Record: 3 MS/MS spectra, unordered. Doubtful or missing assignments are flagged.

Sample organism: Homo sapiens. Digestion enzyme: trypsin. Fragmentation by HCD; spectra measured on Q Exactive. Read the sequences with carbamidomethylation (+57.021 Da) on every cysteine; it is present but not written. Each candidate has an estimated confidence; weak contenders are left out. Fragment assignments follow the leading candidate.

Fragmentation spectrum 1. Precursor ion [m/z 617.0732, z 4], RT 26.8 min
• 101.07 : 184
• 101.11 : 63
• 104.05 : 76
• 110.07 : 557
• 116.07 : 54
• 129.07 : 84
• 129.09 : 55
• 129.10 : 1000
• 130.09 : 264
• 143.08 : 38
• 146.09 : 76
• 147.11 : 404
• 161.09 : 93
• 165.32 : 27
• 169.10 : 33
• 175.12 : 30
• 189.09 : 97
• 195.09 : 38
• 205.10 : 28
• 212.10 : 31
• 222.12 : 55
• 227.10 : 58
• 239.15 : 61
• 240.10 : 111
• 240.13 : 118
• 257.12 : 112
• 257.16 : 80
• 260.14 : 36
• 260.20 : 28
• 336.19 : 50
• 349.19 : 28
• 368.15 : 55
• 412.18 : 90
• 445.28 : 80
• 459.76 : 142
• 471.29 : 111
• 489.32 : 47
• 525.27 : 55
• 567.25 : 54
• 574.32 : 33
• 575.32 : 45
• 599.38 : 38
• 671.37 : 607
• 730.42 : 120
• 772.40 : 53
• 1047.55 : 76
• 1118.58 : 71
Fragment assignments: 101.07 = imm. Q | 101.11 = a(1) | 110.07 = imm. H | 129.10 = y(1)-H2O | 130.09 = y(1)-NH3 | 143.08 = internal-AA | 147.11 = y(1) | 169.10 = internal-AP | 195.09 = internal-GH | 227.10 = internal-PE | 239.15 = b(2)-H2O | 240.13 = b(2)-NH3 | 257.12 = internal-QQ | 257.16 = b(2) | 260.20 = y(2) | 336.19 = y(6)(2+) | 412.18 = internal-PEGQ | 445.28 = y(4) | 525.27 = internal-PEGQL | 574.32 = y(5) | 671.37 = y(6) | 1047.55 = y(10) | 1118.58 = y(11)
Top hit: KQQQQQQQGHKAPAAHPEGQLK [0.90]

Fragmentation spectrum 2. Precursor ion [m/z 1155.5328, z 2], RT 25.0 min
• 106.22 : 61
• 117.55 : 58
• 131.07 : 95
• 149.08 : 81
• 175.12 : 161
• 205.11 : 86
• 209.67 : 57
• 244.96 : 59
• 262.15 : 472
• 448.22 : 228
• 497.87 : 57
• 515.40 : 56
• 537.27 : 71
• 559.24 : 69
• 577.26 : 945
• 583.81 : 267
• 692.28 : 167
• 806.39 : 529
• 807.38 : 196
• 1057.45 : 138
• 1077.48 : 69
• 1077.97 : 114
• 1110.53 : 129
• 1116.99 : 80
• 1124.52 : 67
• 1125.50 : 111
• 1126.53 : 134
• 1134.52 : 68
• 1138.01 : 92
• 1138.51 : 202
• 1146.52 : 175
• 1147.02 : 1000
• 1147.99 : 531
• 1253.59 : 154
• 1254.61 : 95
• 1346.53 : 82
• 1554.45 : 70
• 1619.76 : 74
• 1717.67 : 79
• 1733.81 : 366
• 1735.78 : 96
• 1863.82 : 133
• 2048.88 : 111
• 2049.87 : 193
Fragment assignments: 175.12 = y(1) | 262.15 = y(2) | 448.22 = y(4) | 559.24 = y(5)-H2O | 577.26 = y(5) | 692.28 = y(6) | 1057.45 = y(9) | 1077.48 = y(19)(2+) | 1146.52 = precursor-H2O(2+) | 1147.02 = precursor-NH3(2+) | 1253.59 = b(11) | 1346.53 = y(11) | 1733.81 = b(15) | 2048.88 = b(18) | 2049.87 = b(18)+i
Top hit: RVSALNSVHCEHVEDEGESR [0.90]

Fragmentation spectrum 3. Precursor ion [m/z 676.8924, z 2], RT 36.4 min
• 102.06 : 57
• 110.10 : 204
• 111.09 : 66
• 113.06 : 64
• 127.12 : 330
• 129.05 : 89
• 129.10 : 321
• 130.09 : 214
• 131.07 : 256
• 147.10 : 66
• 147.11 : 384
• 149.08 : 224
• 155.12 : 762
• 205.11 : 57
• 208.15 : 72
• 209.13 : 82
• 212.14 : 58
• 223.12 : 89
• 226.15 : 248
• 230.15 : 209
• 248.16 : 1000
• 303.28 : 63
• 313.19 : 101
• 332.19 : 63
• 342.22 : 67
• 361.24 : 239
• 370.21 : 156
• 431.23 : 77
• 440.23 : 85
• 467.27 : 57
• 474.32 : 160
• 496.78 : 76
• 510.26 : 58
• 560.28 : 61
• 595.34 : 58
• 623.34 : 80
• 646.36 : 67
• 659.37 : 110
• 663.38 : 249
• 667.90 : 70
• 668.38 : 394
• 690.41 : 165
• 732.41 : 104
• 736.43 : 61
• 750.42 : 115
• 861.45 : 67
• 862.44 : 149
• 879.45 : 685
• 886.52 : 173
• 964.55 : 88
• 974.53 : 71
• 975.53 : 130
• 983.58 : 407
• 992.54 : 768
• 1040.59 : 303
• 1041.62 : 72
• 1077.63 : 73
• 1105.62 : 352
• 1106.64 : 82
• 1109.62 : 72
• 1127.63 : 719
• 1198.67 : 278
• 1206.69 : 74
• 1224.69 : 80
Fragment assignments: 129.10 = y(1)-H2O | 130.09 = y(1)-NH3 | 147.11 = y(1) | 230.15 = y(2)-H2O | 248.16 = y(2) | 361.24 = y(3) | 431.23 = b(7)-H2O(2+) | 440.23 = b(7)(2+) | 474.32 = y(4) | 496.78 = b(8)(2+) | 595.34 = b(10)-NH3(2+) | 667.90 = precursor-H2O(2+) | 668.38 = precursor-NH3(2+) | 861.45 = b(7)-H2O | 862.44 = b(7)-NH3 | 879.45 = b(7) | 964.55 = a(8) | 974.53 = b(8)-H2O | 975.53 = b(8)-NH3 | 992.54 = b(8) | 1077.63 = a(9) | 1105.62 = b(9) | 1206.69 = b(10)
Top hit: RKTMQPHLLTK [0.40]